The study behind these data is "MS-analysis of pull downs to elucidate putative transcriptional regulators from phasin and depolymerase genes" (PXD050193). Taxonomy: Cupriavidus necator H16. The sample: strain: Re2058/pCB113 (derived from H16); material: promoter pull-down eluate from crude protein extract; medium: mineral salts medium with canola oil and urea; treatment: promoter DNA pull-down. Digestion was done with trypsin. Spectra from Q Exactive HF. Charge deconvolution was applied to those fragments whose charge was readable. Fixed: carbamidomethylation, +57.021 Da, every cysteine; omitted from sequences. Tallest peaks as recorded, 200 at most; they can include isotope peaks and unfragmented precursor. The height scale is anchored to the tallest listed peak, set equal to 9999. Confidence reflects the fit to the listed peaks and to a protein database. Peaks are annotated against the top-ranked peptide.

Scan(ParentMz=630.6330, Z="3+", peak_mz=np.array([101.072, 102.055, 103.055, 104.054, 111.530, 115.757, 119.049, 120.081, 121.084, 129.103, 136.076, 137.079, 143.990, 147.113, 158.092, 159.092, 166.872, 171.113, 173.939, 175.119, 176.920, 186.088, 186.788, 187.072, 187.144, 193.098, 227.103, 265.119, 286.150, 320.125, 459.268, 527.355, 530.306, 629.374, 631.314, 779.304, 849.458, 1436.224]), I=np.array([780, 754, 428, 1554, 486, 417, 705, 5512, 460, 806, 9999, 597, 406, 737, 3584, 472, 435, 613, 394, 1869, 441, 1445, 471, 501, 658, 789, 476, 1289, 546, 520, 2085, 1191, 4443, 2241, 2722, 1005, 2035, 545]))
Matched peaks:
175.119 → y1
459.268 → y4
530.306 → y5
849.458 → y8
158.092 → y1-17
286.150 → y2-17
779.304 → b7-18
102.055 → a1
265.119 → a2
171.113 → int. LG
186.088 → int. QG
320.125 → int. FGD
101.072 → Imm-Q
104.054 → Imm-M
120.081 → Imm-F
136.076 → Imm-Y
121.084 → Imm-F isotope
137.079 → Imm-Y isotope
Proposed peptide: EYFGDQGMLGYVAGVQR
How sure: 90%
Modifications: none; Monoisotopic mass: 1888.8778 Da; Error: -0.3 ppm; Bonds covered: 4 of 16; Protein match: Isocitrate lyase (iclA, Q0K9L3); Residues: 464-480; Neutral mass: 1888.877 Da; Stretches of unproven order: E1-L9, G10-V12, G14-Q16